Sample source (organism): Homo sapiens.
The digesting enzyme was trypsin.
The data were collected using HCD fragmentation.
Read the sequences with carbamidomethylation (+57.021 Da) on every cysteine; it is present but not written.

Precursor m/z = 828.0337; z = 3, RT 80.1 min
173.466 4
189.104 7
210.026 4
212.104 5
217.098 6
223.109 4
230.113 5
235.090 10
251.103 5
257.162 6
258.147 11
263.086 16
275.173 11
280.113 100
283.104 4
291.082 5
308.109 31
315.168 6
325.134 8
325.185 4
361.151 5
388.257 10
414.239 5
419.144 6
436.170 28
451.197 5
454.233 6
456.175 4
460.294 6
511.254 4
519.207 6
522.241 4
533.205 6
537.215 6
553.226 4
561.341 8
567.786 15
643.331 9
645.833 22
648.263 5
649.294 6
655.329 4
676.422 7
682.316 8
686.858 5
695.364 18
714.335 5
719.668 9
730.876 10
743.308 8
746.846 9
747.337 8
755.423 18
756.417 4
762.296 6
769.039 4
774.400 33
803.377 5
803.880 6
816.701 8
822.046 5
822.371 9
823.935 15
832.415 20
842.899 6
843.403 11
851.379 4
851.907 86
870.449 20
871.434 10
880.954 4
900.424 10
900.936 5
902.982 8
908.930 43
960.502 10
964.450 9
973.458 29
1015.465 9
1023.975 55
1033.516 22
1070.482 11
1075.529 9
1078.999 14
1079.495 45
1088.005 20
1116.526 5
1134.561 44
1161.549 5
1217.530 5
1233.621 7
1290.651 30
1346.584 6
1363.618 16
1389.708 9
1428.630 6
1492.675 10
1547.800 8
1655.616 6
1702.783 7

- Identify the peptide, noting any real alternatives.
  - CFQTENPLECQDKGEEELQK 99%

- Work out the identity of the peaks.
  internal NP at 212.104; internal QT at 230.113; y2-H2O at 257.162; y2-NH3 at 258.147; y2 at 275.173; a2 at 280.113; b2 at 308.109; y5-NH3++ at 315.168; y3 at 388.257; b3-NH3 at 419.144; b3 at 436.170; internal ENPL at 454.233; b4-H2O at 519.207; b4 at 537.215; y11++ at 682.316; internal PLECQD at 743.308; y12++ at 746.846; b6-H2O at 762.296; y13++ at 803.377; y13++ M+1 at 803.880; precursor-H2O+++ at 822.046; precursor-NH3+++ at 822.371; y7 at 832.415; y14-H2O++ at 842.899; y14-NH3++ at 843.403; y14++ at 851.907; y15-NH3++ at 900.424; y15++ at 908.930; y8 at 960.502; y16-H2O++ at 964.450; y16++ at 973.458; y17-NH3++ at 1015.465; y17++ at 1023.975; y9 at 1075.529; y18-H2O++ at 1078.999; y18-NH3++ at 1079.495; y18++ at 1088.005; y19++ at 1161.549; y11-NH3 at 1346.584; y11 at 1363.618; y12 at 1492.675; y14 at 1702.783

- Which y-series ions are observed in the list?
  y2, y3, y7, y8, y9, y11, y12, y13, y14, y15, y16, y17, y18 and y19.

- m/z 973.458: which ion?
  Ion y16++ is the peak at m/z 973.458: the last 16 residues (ENPLECQDKGEEELQK), charge 2+.